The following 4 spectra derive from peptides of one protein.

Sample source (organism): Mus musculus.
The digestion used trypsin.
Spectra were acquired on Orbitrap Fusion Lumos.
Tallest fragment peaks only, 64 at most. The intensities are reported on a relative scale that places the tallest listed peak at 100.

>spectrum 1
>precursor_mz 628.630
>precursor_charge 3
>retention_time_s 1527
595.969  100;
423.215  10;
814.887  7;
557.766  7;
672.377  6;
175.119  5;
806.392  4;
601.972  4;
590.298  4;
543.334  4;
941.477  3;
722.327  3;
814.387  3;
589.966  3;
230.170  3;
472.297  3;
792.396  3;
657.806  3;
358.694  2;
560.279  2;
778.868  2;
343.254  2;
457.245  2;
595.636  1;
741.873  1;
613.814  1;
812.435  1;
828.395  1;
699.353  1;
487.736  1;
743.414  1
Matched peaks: [(595.97, "prec-H3PO4^3"), (423.22, "y6^2"), (557.77, "y9-H3PO4^2"), (672.38, "b4"), (175.12, "y1"), (806.39, "b12-H3PO4^2"), (543.33, "b3"), (941.48, "b7-H3PO4"), (722.33, "y12-H3PO4^2"), (230.17, "whole tag"), (472.30, "b2"), (657.81, "y11-H3PO4^2"), (358.69, "y5^2"), (560.28, "y4"), (343.25, "b1"), (741.87, "b11-H3PO4^2"), (613.81, "b9-H3PO4^2"), (812.44, "b6-H3PO4"), (828.40, "y6-NH3"), (699.35, "y5-NH3"), (487.74, "y7^2"), (743.41, "b5")]
Ranked matches:
  (tmt)-IEAEAS(ph)EERQQER (high)

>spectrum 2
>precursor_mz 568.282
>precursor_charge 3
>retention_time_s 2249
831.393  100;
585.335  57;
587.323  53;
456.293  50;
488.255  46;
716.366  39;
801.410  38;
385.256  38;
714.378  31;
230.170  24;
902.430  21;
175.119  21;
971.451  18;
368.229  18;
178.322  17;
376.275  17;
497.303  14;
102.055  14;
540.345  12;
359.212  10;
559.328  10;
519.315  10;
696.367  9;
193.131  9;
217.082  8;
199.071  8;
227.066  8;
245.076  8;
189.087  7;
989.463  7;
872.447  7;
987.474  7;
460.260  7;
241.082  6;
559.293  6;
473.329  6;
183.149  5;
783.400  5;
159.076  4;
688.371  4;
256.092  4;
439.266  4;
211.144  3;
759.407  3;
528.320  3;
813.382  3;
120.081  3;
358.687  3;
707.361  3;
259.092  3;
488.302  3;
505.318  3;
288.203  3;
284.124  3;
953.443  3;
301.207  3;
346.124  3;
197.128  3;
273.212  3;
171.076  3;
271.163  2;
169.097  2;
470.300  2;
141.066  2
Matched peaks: [(831.39, "b5"), (585.34, "y5"), (587.32, "b3"), (456.29, "y4"), (488.26, "b2"), (716.37, "b4"), (801.41, "y7"), (385.26, "y3"), (714.38, "y6"), (230.17, "whole tag"), (902.43, "b6"), (175.12, "y1"), (971.45, "b7-H2O"), (368.23, "y3-NH3"), (102.06, "imm E"), (359.21, "b1"), (559.33, "a3"), (696.37, "y6-H2O"), (193.13, "y3^2"), (217.08, "int. SE"), (199.07, "int. SE-H2O"), (227.07, "int. ED-H2O"), (245.08, "int. ED"), (189.09, "int. SE-CO"), (989.46, "b7"), (872.45, "y8"), (987.47, "y9"), (460.26, "a2"), (241.08, "int. EE-H2O"), (183.15, "int. PL-CO"), (783.40, "y7-H2O"), (159.08, "int. AS"), (688.37, "a4"), (439.27, "y4-NH3"), (211.14, "int. PL"), (813.38, "b5-H2O"), (259.09, "int. EE"), (288.20, "y2"), (346.12, "int. SEE"), (169.10, "int. AP"), (141.07, "int. AS-H2O")]
Ranked matches:
  (tmt)-EEVEDASEEAPLR (high)

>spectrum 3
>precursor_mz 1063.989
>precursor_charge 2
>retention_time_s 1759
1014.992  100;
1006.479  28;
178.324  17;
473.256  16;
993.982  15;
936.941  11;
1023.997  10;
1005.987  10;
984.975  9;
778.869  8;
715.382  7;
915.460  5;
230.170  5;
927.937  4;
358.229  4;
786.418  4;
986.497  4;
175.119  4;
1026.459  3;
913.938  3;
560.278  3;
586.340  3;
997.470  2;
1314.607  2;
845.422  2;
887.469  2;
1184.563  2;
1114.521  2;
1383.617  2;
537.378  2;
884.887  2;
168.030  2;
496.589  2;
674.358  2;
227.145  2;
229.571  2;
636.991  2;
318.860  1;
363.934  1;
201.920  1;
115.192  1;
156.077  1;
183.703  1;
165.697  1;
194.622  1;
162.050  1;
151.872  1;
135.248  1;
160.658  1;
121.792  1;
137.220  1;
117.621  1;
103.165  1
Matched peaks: [(1014.99, "prec-H3PO4^2"), (473.26, "b2"), (778.87, "y13-H3PO4^2"), (715.38, "b4"), (915.46, "b6"), (230.17, "whole tag"), (927.94, "b14-H3PO4^2"), (358.23, "b1"), (786.42, "b5"), (986.50, "b7"), (175.12, "y1"), (560.28, "y4"), (586.34, "b3"), (1314.61, "y11-H3PO4"), (845.42, "y6"), (887.47, "a6"), (1184.56, "b9-H3PO4"), (1114.52, "y9-H3PO4")]
Ranked matches:
  (tmt)-QDIEAEAS(ph)EERQQER (high)

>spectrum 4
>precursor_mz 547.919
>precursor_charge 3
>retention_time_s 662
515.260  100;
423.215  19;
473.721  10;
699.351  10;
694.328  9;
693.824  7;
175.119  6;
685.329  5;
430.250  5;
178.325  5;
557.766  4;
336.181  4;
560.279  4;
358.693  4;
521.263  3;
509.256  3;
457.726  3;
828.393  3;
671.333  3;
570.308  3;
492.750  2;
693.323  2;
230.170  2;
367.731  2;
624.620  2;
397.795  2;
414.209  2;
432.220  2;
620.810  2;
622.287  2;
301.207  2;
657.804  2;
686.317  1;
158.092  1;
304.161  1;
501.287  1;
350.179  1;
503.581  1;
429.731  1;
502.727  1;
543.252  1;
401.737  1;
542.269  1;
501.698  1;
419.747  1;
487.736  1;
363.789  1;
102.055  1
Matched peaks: [(515.26, "prec-H3PO4^3"), (423.22, "y6^2"), (699.35, "b5-H3PO4"), (175.12, "y1"), (685.33, "b10-H3PO4^2"), (430.25, "b2"), (557.77, "y9-H3PO4^2"), (560.28, "y4"), (358.69, "y5^2"), (828.39, "b6-H3PO4"), (570.31, "b4-H3PO4"), (492.75, "b7-H3PO4^2"), (230.17, "whole tag"), (414.21, "y3-H2O"), (432.22, "y3"), (620.81, "b9-H3PO4^2"), (622.29, "y10-H3PO4^2"), (301.21, "b1"), (158.09, "y1-NH3"), (304.16, "y2"), (501.29, "b3"), (350.18, "y5-NH3^2"), (543.25, "y4-NH3"), (542.27, "y4-H2O"), (487.74, "y7^2"), (102.06, "imm E")]
Ranked matches:
  (tmt)-AEAS(ph)EERQQER (high)

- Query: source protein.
  Isoform 2 of Sarcalumenin (Srl, Q7TQ48-1).

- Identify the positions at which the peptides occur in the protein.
  QDIEAEASEERQQER (435-449), IEAEASEERQQER (437-449), AEASEERQQER (439-449), EEVEDASEEAPLR (458-470).

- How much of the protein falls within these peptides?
  Residues covered: 28; residues in the protein: 910; coverage: 3%.